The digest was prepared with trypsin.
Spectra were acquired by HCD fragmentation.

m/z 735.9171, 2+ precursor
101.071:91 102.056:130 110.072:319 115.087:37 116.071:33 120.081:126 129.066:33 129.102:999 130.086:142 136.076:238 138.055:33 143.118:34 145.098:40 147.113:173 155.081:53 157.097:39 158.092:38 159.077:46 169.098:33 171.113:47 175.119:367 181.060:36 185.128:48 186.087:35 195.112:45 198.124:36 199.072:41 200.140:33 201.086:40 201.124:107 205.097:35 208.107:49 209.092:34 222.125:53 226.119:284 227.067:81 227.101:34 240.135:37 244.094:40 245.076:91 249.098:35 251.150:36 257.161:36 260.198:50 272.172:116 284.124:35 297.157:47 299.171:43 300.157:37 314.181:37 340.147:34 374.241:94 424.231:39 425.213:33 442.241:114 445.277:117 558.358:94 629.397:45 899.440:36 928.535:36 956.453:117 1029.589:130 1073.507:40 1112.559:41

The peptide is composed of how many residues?
Its length is 14 residues.

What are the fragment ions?
mz,ion
101.071,Imm-Q
102.056,Imm-E
129.102,y1-H2O
130.086,y1-NH3
147.113,y1
158.092,a2
186.087,b2
260.198,y2
297.157,b3-NH3
299.171,LAN internal
300.157,AEV internal
314.181,b3
374.241,y3
424.231,b4-H2O
425.213,b4-NH3
442.241,b4
445.277,y4
558.358,y5
629.397,y6
928.535,y9
1029.589,y10

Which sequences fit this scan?
ANKQTAEVALANLK
ID confidence: 0.99

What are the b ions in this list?
b2, b3 and b4.

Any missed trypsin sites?
1; cleavage was missed after K3.

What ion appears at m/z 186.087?
m/z 186.087 is b2: the first 2 residues (AN), charge 1+.